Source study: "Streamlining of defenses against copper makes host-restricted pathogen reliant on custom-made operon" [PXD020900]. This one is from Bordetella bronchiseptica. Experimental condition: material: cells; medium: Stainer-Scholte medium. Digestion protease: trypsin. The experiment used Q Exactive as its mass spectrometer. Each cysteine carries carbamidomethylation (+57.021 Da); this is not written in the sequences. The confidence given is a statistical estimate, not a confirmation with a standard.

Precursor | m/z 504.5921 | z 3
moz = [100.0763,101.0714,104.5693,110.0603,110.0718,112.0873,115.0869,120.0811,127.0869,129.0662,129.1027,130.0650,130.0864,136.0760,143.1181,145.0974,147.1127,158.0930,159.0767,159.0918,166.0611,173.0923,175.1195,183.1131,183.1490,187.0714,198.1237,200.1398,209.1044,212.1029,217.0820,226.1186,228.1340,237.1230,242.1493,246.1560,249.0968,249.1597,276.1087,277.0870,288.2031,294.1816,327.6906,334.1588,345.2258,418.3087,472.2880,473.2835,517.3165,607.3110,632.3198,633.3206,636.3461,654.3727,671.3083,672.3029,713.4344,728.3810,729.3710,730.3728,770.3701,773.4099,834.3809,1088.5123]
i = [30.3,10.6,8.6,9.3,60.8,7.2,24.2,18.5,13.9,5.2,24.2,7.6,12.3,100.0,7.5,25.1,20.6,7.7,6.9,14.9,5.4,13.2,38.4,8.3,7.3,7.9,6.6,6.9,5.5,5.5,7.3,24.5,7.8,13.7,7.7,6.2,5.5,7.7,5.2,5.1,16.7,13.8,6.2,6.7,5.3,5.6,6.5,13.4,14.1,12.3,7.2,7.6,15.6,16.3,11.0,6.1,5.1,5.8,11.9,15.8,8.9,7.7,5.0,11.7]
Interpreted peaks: {"175.1195": "y1 +R", "246.1560": "y2 +A", "345.2258": "y3 +V", "473.2835": "y4 +Q", "636.3461": "y5 +Y", "773.4099": "y6 +H", "1088.5123": "y9 +GEE", "226.1186": "b2 +PQ", "158.0930": "y1-NH3", "198.1237": "a2", "101.0714": "Q immonium", "110.0718": "H immonium", "112.0873": "R-NH3 immonium", "136.0760": "Y immonium"}
Proposed peptide: PQVVGEEHYQVAR
Assignment confidence: 99%
Competing matches: n/a
Chemical formula: C66H102N20O21
Calculated monoisotopic mass: 1510.7528 Da
Precursor error: +1.1 ppm
Matched intensity: 37%
Bonds covered: 8 of 12
Taxon: Bordetella bronchiseptica
Observed mass: 1510.754 Da
Peptide ends: one end was not made by the enzyme
Stretches of unproven order: P1-Q2, G5-E7